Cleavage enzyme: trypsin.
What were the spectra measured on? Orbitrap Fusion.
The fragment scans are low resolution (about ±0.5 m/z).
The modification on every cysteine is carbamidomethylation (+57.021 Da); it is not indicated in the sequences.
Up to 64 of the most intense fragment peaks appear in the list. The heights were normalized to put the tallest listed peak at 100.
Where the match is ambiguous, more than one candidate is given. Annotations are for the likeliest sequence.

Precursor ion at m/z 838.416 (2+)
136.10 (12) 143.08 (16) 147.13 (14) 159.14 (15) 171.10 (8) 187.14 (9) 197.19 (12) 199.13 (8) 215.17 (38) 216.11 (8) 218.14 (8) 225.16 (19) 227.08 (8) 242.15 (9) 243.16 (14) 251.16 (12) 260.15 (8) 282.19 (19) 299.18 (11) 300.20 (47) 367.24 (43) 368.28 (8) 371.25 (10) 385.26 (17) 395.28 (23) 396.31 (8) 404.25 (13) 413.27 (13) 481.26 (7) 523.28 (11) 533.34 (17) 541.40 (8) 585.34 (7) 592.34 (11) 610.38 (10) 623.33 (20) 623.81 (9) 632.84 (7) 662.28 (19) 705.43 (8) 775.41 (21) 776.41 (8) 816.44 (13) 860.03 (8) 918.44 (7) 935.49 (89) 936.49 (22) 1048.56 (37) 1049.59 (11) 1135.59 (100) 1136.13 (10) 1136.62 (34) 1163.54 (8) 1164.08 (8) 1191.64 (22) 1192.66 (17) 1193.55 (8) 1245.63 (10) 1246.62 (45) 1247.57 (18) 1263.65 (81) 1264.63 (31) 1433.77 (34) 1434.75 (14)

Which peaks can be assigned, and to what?
y1 +K	147.13
y2 +A	218.14
y4 +DA	404.25
y5 +E	533.34
y6 +E	662.28
y7 +L	775.41
y8 +C	935.49
y9 +I	1048.56
y10 +S	1135.59
y11 +Q	1263.65
y13 +GI	1433.77
b2 +EI	243.16
b3 +G	300.20
b4 +I	413.27
b5 +Q	541.40
y8-NH3	918.44
y11-H2O	1245.63
y11-NH3	1246.62
y11-H2O^2	623.33
b2-H2O	225.16
b3-H2O	282.19
b4-H2O	395.28
b5-H2O	523.28
b6-H2O	610.38
a2	215.17
a4	385.26
y7 iso1	776.41
y8 iso1	936.49
y9 iso1	1049.59
y11-NH3 iso1	1247.57
y11 iso1	1264.63
y13 iso1	1434.75

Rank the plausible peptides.
EIGIQSICLEEDAAK (99%)

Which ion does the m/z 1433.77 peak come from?
The peak at m/z 1433.77 is assigned to y13, which represents the last 13 residues (GIQSICLEEDAAK), charge 1+.

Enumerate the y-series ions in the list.
y1, y2, y4, y5, y6, y7, y8, y9, y10, y11 and y13.